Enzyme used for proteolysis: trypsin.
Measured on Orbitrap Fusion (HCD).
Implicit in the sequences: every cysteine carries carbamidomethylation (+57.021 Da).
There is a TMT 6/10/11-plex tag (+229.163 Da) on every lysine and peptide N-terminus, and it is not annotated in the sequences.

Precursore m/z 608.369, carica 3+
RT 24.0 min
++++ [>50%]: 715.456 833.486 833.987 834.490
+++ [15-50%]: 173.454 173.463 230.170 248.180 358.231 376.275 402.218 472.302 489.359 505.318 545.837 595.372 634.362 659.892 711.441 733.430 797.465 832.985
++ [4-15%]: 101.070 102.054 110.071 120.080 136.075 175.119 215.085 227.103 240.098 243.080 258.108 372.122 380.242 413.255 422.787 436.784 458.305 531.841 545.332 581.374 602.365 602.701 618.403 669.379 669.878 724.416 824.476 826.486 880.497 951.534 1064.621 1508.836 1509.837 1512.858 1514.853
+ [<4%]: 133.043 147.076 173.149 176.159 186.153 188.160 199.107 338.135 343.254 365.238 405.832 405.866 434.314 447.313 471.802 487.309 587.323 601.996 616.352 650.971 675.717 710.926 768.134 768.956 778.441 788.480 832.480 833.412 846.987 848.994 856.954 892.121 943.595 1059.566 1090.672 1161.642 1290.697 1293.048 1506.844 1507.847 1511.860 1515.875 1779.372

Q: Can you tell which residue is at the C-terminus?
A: That is lysine (K).

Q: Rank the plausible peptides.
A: GDKLAFVEEK
Estimated probability: 0.99

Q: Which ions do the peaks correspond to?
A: {"imm. E": 102.05, "imm. F": 120.08, "cleaved tag": 230.17, "y1": 376.28, "b3++": 380.24, "b2": 402.22, "b4++": 436.78, "b5++": 472.30, "y2-H2O": 487.31, "y2": 505.32, "b6++": 545.84, "b7++": 595.37, "precursor-H2O+++": 602.37, "precursor-H2O+++ M+1": 602.70, "y3-H2O": 616.35, "y3": 634.36, "b8++": 659.89, "y8++": 711.44, "b9++": 724.42, "y4": 733.43, "y9++": 768.96, "y5": 880.50, "b5": 943.60, "y6": 951.53, "y7": 1064.62, "b6": 1090.67}

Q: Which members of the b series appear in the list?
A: b2, b3, b4, b5, b6, b7, b8 and b9.

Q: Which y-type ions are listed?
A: y1, y2, y3, y4, y5, y6, y7, y8 and y9.

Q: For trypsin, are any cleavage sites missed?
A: 1 in total, after K3.